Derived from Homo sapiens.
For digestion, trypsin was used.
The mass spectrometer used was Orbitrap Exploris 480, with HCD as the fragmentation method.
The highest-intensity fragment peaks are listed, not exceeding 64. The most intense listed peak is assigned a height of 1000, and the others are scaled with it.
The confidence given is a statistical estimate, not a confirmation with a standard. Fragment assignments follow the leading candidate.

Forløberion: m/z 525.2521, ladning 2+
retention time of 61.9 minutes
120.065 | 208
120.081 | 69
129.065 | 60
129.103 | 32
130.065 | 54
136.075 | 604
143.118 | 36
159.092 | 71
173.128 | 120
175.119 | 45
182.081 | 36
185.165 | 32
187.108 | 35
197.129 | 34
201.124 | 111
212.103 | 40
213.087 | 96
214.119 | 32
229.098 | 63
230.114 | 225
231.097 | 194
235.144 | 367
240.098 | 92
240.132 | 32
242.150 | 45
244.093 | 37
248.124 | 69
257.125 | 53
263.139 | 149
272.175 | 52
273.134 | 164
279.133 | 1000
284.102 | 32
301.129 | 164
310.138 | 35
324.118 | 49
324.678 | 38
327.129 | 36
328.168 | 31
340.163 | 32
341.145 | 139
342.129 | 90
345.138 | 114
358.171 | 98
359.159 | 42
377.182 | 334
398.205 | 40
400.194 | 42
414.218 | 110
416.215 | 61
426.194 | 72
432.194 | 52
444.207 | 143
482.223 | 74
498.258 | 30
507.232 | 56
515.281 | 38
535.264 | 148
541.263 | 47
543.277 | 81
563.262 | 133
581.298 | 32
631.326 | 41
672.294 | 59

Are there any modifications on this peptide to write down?
Modifications to report: none.

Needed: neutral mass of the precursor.
The neutral mass is 1048.490 Da, from (m/z − 1.00728) × 2.

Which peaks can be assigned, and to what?
182.081: y1+ | 279.133: y2+ | 507.232: y4+ | 201.124: b2+ | 444.207: b5+ | 543.277: b6+ | 240.132: b3-H2O+ | 426.194: b5-H2O+ | 173.128: a2+ | 416.215: a5+ | 515.281: a6+ | 212.103: int TGA-H2O | 230.114: int TGA | 244.093: int GAD | 328.168: int VPM | 345.138: int TGAD | 136.075: Y immonium

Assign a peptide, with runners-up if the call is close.
VTGADVPMPY
Confidence in the match: near certain, 98%
Other possibilities: none found

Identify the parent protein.
Pyruvate dehydrogenase E1 component subunit beta, mitochondrial (PDHB, P11177), residues 325 to 334.

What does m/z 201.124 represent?
The ion at m/z 201.124 is b2+, corresponding to the first 2 residues (VT), charge 1+.